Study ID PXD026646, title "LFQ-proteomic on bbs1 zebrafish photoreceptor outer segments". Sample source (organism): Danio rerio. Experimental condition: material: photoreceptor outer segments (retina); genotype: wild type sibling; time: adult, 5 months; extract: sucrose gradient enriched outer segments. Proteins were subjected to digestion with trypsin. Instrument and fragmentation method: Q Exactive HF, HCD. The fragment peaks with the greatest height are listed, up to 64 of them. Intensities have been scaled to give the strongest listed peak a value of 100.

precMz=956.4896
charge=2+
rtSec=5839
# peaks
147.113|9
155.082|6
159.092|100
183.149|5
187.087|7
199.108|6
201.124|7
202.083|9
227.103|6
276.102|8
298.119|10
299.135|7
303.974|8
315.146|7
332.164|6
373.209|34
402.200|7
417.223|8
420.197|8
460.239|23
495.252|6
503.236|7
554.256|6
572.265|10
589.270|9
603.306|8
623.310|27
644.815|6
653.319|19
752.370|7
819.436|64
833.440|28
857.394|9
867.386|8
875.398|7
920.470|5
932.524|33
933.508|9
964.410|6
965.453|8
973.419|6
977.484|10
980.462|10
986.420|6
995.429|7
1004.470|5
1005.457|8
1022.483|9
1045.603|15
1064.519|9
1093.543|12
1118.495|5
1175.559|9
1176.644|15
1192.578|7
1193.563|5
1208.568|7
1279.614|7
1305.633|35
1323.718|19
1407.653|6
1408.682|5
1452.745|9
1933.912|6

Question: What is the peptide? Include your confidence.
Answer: LAM(ox)QEFMILPVGASNFK
Confidence in the match: 99%

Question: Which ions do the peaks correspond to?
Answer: 147.11 y(1)+ | 332.16 b(3)+ | 495.25 y(4)+ | 589.27 b(5)+ | 623.31 y(6)+ | 819.44 y(8)+ | 867.39 b(7)+ | 932.52 y(9)+ | 980.46 b(8)+ | 1045.60 y(10)+ | 1093.54 b(9)+ | 1176.64 y(11)+ | 1323.72 y(12)+ | 1452.75 y(13)+

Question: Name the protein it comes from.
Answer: phosphopyruvate hydratase (eno1a, Q6IQP5), residues 163 to 179.

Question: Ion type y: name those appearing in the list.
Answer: y1, y4, y6, y8, y9, y10, y11, y12 and y13.